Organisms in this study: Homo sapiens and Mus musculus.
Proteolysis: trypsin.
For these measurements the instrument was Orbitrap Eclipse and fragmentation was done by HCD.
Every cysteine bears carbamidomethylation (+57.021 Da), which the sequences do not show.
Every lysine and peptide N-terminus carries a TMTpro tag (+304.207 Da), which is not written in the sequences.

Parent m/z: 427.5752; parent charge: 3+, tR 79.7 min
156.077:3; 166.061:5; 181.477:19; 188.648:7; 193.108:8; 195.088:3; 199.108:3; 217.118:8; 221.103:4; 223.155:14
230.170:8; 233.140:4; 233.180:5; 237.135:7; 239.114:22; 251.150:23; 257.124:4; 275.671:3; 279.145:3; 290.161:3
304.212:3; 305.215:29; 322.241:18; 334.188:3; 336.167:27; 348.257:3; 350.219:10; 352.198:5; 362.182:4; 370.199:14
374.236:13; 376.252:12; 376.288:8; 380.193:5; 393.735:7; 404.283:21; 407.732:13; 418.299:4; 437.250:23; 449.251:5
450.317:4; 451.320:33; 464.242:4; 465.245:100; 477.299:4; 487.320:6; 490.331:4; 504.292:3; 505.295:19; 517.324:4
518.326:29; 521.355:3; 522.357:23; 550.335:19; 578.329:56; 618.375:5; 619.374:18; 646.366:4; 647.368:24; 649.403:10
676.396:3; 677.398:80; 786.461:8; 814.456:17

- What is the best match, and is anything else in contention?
  #1 CIVHIHTP - very likely, 95%

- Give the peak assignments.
  199.108 → y2-H2O
217.118 → y2
221.103 → HT-H2O internal
223.155 → HI-CO internal
237.135 → VH internal
239.114 → HT internal
251.150 → HI internal
305.215 → cleaved tag
336.167 → y3-H2O
350.219 → IVH internal
352.198 → y6^2
407.732 → b4^2
437.250 → a1
449.251 → y4-H2O
465.245 → b1
550.335 → a2
578.329 → b2
649.403 → a3
677.398 → b3
786.461 → a4
814.456 → b4